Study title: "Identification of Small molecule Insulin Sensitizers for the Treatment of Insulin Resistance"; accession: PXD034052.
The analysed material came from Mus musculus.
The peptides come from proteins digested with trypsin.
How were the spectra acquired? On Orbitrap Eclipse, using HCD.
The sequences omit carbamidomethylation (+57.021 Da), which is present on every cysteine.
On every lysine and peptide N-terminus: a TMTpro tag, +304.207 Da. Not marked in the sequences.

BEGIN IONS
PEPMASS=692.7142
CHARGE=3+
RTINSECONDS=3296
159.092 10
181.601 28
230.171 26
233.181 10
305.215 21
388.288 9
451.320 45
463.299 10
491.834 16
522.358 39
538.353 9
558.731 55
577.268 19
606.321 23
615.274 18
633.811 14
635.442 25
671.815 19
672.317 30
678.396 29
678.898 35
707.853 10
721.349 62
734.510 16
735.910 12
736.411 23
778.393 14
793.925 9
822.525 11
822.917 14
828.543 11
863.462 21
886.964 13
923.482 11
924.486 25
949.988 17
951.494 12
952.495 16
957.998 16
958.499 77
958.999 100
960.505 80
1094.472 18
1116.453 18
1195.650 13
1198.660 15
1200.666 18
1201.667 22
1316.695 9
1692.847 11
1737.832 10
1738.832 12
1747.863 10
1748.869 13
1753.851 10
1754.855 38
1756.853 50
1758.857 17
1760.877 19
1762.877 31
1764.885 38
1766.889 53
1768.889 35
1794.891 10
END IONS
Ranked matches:
  WDDSGNDIIVLAK with a sodium ion in place of a proton (+21.982 Da); the site is not settled (confidence 0.90)
Observed mass: 2075.121 Da
Annotation:
721.35,b3
451.32,y1
522.36,y2
678.90,y10++ M+1
678.40,y10++
635.44,y3
606.32,b2
305.22,cleaved tag
1116.45,b7
734.51,y4
735.91,y11++
159.09,immonium W
463.30,a1